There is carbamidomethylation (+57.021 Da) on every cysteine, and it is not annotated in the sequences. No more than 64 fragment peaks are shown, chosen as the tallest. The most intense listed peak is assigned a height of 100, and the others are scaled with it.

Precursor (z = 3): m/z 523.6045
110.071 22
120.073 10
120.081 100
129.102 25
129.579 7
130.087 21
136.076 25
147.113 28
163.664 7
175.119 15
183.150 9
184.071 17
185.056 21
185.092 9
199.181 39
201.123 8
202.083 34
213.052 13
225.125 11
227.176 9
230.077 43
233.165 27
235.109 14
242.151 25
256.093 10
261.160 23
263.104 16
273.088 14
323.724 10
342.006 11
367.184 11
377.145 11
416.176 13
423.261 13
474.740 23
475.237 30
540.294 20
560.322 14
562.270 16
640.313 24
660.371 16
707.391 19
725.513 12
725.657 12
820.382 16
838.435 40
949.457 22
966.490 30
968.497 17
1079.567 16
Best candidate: NDFLIQMFHYIK
How sure: confident
Modified residues: none
Monoisotopic mass: 1567.7857 Da
Precursor error: +3.8 ppm
Explained intensity: 70%
Protein match: Aspartoacylase (Aspa, Q8R3P0)
Location: 132-143
Neutral mass: 1567.792 Da
What each peak is:
110.071 Imm-H
120.081 Imm-F
129.102 y1-H2O
130.087 y1-NH3
136.076 Imm-Y
147.113 y1
199.181 int. LI-CO
202.083 a2
213.052 b2-NH3
227.176 int. LI
230.077 b2
233.165 int. FL-CO
235.109 int. DF-CO
242.151 int. IQ
261.160 int. FL
263.104 int. DF
377.145 b3
416.176 int. MFH
423.261 y3
475.237 y7-NH3^2
540.294 y8^2
560.322 y4
707.391 y5
838.435 y6
949.457 y7-NH3
966.490 y7
1079.567 y8

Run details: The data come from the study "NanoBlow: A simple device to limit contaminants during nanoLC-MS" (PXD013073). In terms of species, the sample is from Mus musculus. Sample conditions: material: brain tryptic digest; dose: 100 ng peptide injected. The digest was prepared with trypsin. Which instrument and fragmentation? Q Exactive and HCD.